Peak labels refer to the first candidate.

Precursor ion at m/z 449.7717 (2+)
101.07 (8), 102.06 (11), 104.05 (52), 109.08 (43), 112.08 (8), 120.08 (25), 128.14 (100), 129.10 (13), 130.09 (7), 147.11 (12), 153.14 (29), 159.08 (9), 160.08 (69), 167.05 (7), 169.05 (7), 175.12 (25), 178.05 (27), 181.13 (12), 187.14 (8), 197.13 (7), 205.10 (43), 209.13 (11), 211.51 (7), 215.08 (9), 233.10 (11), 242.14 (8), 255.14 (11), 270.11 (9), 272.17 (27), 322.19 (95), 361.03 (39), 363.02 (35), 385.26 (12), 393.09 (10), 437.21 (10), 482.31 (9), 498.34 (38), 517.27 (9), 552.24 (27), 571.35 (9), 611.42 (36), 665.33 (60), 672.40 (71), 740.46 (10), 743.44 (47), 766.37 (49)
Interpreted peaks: 102.06 is immonium E; 159.08 is b2+; 175.12 is y1+; 255.14 is y2-NH3+; 270.11 is b3-H2O+; 272.17 is y2+; 385.26 is y3+; 498.34 is y4+; 611.42 is y5+; 740.46 is y6+
First choice: ASELLLPR - 0.99
Molecular formula: C40H71N11O12
Precursor mass error: +0.5 ppm
Explained intensity: 16%
Bonds covered: 6 of 7
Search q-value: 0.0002
Protein's organism: Mus musculus
Precursor neutral mass: 897.529 Da
Order not shown by the fragments: A1-S2

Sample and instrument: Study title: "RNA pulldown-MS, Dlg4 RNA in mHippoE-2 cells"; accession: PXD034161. The biological material was derived from Mus musculus. The study seeks RNA-binding proteins that prefer m6A-modified RNA, using a biotinylated RNA bait from a known m6A site in the Dlg4 (PSD-95) mRNA 3'-UTR. Lysates of a mouse hippocampal cell line were pulled down with m6A-RNA, unmodified A-RNA or no RNA, and the eluates were compared by proteomics. The sample: strain: mHippoE-2; material: hippocampal cell line lysate; extract: RNA pulldown, streptavidin-agarose, biotin elution. Cleaved with trypsin. The measurements were made on Q Exactive HF.